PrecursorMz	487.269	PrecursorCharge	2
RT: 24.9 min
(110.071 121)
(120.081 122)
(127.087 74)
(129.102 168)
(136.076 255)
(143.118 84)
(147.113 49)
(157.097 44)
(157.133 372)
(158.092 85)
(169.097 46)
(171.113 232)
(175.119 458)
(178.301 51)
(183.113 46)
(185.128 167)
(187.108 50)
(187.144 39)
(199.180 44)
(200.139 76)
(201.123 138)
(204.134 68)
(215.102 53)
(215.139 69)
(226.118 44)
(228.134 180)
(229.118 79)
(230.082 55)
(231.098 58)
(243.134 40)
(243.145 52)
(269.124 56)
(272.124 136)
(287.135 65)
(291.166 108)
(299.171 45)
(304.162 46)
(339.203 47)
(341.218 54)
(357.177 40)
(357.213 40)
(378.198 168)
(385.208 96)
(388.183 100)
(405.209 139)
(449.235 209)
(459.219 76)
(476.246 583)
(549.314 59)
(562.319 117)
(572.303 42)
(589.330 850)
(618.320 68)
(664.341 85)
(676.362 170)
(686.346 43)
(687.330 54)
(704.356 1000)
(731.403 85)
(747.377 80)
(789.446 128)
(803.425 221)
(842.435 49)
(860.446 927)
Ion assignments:
  704.356 y6
  860.446 y8
  589.330 y5
  476.246 y4
  175.119 y1
  171.113 b2
  803.425 y7
  129.102 GV-CO internal
  405.209 y3
  201.123 DI-CO internal
  272.124 GVD internal
  388.183 y3-NH3
  385.208 b4
  158.092 y1-NH3
  143.118 a2
  229.118 DI internal
  459.219 y4-NH3
  287.135 y2-NH3
  231.098 TE internal
  687.330 y6-NH3
  215.102 VD internal
  187.108 VD-CO internal
  842.435 y8-H2O
  304.162 y2
  157.097 GV internal
  686.346 y6-H2O
  572.303 y5-NH3
  357.213 a4
Proposed peptide: LGVDIATER
Conf.: almost certain
Other contenders: n/a
Modifications: none
Formula: C41H72N12O15
Monoisotopic mass: 972.5240 Da
Explained intensity: 63%
Backbone bonds with an ion: 8 of 8
Probably co-isolated: ALLNIASSGK (2+, m/z 487.29): y1 147.113, b2 185.128, y2 204.134, y3 291.166, y4 378.198, y5 449.235, y6 562.319, y7 676.362, y8 789.446

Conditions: The sample was prepared from Scylla paramamosain. Digestion enzyme: trypsin. For these measurements the instrument was Orbitrap Fusion Lumos and fragmentation was done by HCD.